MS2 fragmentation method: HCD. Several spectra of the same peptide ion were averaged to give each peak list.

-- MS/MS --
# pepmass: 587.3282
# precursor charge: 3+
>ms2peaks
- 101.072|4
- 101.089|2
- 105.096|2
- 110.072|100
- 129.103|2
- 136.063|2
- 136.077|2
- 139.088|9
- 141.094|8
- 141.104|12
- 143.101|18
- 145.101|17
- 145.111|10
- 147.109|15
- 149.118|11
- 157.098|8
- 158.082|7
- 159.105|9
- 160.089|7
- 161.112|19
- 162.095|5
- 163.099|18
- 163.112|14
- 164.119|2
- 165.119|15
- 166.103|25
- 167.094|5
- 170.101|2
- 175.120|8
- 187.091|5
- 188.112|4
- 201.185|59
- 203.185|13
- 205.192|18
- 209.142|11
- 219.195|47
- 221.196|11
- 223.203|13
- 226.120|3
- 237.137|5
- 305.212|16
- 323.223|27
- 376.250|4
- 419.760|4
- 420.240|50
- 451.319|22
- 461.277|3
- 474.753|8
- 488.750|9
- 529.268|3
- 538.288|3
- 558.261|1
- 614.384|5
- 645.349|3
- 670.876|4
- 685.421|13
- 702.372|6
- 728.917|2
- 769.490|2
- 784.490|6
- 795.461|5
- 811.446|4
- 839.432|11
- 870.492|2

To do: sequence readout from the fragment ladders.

The neutral mass of the precursor (m/z 587.3282, 3+) is 1758.963 Da.

Stepping through the y ions from the C-terminus, beginning from water plus a proton (19.018):
y1 451.319: +432.301 = K(+304.21)
y2 614.384: +163.065 = Y
y3 685.421: +71.037 = A
y4 784.490: +99.069 = V
MH+ exceeds the last y ion by 975.48, corresponding to residues left unassigned

The b-ion series, read from the N-terminus, with a start of 1.007 (one proton):
b1 420.240: +419.233 = D with the terminal +304.21
b3 645.349: +225.109 = a mass that would fit P + Q
b4 702.372: +57.023 = G
b5 839.432: +137.060 = H

The complement of y 784.490 lies 137.06 from b 839.432: H

So far the sequence reads (+304.21)-D[gap 225.109]GHHVAYK(+304.21), with masses in place of the unread parts.

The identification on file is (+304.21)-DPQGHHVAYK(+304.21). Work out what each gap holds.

PQ weighs 225.111, for the gap of 225.109.
The whole peptide comes to 1758.963 Da, against 1758.963 measured.

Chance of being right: 0.99
Fragment ions: y1 = 451.319; y2 = 614.384; y3 = 685.421; y4 = 784.490; y5²⁺ = 461.277; y9²⁺ = 670.876; b1 = 420.240; b3 = 645.349; b4 = 702.372; b5 = 839.432; b6²⁺ = 488.750; b7²⁺ = 538.288; a5 = 811.446; immonium Q = 101.072; immonium H = 110.072; immonium Y = 136.077; intact tag = 305.212